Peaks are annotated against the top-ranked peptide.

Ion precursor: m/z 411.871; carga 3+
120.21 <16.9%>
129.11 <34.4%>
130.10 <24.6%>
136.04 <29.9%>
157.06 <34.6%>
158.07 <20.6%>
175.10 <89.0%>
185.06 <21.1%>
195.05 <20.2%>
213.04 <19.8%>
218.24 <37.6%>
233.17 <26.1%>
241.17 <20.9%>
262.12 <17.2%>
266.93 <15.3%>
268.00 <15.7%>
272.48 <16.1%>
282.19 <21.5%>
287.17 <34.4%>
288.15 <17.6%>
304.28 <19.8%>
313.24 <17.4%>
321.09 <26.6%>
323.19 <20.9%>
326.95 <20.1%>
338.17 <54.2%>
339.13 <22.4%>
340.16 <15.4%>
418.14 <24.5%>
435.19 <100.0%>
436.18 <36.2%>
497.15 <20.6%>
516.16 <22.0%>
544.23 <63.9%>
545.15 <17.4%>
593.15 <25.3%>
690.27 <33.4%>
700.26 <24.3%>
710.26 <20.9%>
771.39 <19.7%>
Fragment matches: imm Y 136.04, y1-H2O 157.06, y1 175.10, a2 213.04, y3 2+ 218.24, b2 241.17, b5 2+ or y2-NH3 321.09, y2 338.17, y3-NH3 418.14, y3 435.19, y3 isotope 436.18, y8 2+ 497.15, b4 544.23, b4 isotope 545.15, y5 593.15, y6 690.27, b6-H2O 710.26
Sequence: [Dehydrated]-EEFRPSAPYR [99%]
Chemical formula: C56H80N16O16 | Monoisotopic mass: 1232.5938 Da | From protein: 4-aminobutyrate aminotransferase, mitochondrial (Abat, P50554) | Location: 368-377 | Precursor neutral mass: 1232.591 Da

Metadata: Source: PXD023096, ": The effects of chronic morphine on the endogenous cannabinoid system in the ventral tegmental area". Origin (species): Rattus norvegicus. Sample details: strain: Sprague Dawley; material: ventral tegmental area tissue; extract: RIPA lysate, SDS-PAGE in-gel trypsin digest. MS instrument: Orbitrap Fusion Lumos. Expect fragment mass errors of up to 0.5 m/z.